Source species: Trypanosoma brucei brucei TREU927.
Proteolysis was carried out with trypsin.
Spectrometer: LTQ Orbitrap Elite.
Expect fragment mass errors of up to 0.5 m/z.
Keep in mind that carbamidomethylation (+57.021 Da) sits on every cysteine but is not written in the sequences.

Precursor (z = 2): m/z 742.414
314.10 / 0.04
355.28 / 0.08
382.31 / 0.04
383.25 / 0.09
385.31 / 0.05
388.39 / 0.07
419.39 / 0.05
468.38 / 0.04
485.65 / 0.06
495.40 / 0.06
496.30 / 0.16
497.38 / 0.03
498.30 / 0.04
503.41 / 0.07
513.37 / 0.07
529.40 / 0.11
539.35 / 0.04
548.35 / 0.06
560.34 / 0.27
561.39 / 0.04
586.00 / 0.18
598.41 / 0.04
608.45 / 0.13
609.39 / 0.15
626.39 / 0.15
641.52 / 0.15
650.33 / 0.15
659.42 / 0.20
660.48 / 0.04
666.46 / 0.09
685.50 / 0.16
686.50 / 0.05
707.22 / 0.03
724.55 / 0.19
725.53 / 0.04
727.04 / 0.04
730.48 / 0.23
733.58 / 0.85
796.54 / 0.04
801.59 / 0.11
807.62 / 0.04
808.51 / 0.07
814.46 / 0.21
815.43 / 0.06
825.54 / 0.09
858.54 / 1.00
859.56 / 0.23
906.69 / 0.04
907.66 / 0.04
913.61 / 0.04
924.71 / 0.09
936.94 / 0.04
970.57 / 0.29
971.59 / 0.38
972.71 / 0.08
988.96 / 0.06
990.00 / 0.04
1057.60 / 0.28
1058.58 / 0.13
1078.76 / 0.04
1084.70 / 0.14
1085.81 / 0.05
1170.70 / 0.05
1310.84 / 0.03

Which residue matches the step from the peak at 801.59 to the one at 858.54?
Here the gap is 56.95, a match for glycine (G) with its residue mass of 57.02.

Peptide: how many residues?
The peptide has 16 residues.

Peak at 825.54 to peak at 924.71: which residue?
The distance between the peaks is 99.17, which fits the residue mass of valine (V), 99.07.

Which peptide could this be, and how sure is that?
QTGLLIGAAVGDAAAR
Probability correct: 0.99

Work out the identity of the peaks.
858.54 (y10+); 733.58 (parent-H2O++); 971.59 (y11+); 560.34 (y6+); 859.56 (y10+ M+1); 730.48 (y8+); 659.42 (y7+); 496.30 (b5-NH3+); 609.39 (b6-NH3+); 626.39 (b6+); 1084.70 (y12+); 608.45 (b6-H2O+); 801.59 (y9+); 666.46 (b7-NH3+); 924.71 (b10+); 825.54 (b9+); 383.25 (b4-NH3+); 972.71 (y11+ M+1); 513.37 (b5+); 388.39 (y4+); 808.51 (b9-NH3+); 503.41 (y5+); 495.40 (b5-H2O+); 1085.81 (y12+ M+1); 660.48 (y7+ M+1); 906.69 (b10-H2O+); 807.62 (b9-H2O+); 1078.76 (b12-H2O+); 382.31 (b4-H2O+); 598.41 (a6+); 561.39 (y6+ M+1); 497.38 (b5-NH3+ M+1)